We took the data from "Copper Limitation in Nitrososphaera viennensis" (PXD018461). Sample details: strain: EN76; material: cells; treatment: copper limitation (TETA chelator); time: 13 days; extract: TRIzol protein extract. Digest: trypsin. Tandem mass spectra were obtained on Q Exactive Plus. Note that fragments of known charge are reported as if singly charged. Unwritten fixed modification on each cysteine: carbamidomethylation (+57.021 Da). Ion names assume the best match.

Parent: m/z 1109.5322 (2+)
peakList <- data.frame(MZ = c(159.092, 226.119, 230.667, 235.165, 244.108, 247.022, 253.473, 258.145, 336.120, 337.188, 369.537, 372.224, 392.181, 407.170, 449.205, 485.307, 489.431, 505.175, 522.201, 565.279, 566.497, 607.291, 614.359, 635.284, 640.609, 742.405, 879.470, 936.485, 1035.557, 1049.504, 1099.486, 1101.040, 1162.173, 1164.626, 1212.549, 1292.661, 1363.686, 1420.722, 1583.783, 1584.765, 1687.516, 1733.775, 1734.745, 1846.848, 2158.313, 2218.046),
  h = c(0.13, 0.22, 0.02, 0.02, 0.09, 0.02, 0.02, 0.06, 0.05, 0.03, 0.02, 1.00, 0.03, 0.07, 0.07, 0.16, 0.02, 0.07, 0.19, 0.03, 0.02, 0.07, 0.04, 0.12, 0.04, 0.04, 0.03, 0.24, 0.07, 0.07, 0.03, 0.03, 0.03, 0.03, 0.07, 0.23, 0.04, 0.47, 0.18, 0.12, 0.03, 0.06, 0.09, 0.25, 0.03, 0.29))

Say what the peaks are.
imm(W) (159.092), int PQ (226.119), b2 (244.108), y2-NH3 (258.145), int GYD (336.120), y3 (372.224), int YDL (392.181), b3 (407.170), int GYDL (449.205), y4 (485.307), b4 (522.201), a5 (607.291), y5 (614.359), b5 (635.284), y6 (742.405), y7 (879.470), y8 (936.485), y9 (1035.557), precursor-NH3(2+) (1101.040), y11 (1292.661), y12 (1363.686), y13 (1420.722), y14 (1583.783), b15 (1733.775), b16 (1846.848), precursor (2218.046)

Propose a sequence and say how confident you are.
1. WGYDLYGAEQVGHQELPQK	99%

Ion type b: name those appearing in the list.
b2, b3, b4, b5, b15 and b16.

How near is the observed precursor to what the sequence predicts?
Theory gives m/z 1109.5318; the error is then +0.3 ppm.

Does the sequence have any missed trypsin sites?
None were missed.